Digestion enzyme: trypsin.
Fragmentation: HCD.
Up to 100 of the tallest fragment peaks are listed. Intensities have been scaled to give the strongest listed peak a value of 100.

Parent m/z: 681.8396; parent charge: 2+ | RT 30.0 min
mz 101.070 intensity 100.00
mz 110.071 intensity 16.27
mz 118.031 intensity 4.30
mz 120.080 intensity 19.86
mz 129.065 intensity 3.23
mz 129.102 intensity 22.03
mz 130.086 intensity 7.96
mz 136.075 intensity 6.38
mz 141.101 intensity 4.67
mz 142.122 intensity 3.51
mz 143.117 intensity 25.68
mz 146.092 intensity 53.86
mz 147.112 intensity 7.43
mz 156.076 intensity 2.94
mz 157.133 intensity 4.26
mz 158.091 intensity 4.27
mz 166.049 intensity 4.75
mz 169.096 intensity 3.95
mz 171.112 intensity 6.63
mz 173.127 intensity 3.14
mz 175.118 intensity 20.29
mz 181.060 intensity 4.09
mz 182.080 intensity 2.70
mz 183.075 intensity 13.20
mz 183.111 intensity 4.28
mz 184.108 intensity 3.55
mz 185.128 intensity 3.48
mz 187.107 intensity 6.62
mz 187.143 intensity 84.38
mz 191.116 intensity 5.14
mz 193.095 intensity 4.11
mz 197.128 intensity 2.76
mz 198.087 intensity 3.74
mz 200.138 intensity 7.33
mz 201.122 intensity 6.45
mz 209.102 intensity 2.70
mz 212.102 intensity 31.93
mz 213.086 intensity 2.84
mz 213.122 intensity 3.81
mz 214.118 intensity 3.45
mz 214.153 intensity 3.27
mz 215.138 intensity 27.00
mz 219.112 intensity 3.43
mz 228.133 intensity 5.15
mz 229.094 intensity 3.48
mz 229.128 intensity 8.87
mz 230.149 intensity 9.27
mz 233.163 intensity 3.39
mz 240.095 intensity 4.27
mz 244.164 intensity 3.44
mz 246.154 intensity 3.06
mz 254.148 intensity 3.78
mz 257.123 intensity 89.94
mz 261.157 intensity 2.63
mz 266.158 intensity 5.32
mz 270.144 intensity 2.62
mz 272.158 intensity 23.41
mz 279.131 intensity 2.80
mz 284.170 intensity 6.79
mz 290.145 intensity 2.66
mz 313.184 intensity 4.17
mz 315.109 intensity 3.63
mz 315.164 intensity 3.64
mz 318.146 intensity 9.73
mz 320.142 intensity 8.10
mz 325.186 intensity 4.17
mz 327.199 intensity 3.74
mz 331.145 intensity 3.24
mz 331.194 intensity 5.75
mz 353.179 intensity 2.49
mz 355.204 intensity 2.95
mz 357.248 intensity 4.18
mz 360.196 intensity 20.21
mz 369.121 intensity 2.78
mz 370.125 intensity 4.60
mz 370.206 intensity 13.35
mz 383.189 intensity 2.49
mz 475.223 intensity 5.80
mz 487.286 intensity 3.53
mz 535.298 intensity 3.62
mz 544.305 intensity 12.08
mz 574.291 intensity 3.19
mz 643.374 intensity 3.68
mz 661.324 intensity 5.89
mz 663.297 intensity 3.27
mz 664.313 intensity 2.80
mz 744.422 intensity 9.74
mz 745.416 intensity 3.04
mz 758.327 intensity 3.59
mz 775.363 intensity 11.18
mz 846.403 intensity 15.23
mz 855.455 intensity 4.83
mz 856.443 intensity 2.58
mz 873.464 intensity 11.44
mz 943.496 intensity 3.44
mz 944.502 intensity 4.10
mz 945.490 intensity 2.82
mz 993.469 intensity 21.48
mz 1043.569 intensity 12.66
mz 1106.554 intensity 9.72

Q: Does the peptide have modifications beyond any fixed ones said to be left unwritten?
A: Yes, specifically carbamidomethylation on the N-terminus.

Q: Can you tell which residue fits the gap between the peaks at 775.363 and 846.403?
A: Peak-to-peak difference 71.040; matches alanine (A), residue mass 71.037.

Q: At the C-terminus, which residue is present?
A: Arginine, R.

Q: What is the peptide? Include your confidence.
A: [Carbamidomethyl]-AQIFANSVDNAR
Chance of being right: 85%

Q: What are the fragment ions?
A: 101.07 a_1, 120.08 imm(F), 129.07 b_1, 158.09 y_1-NH3, 175.12 y_1, 229.13 a_2, 240.10 b_2-NH3, 246.15 y_2, 257.12 b_2, 353.18 b_3-NH3, 360.20 y_3, 370.21 b_3, 475.22 y_4, 574.29 y_5, 661.32 y_6, 775.36 y_7, 846.40 y_8, 993.47 y_9, 1106.55 y_10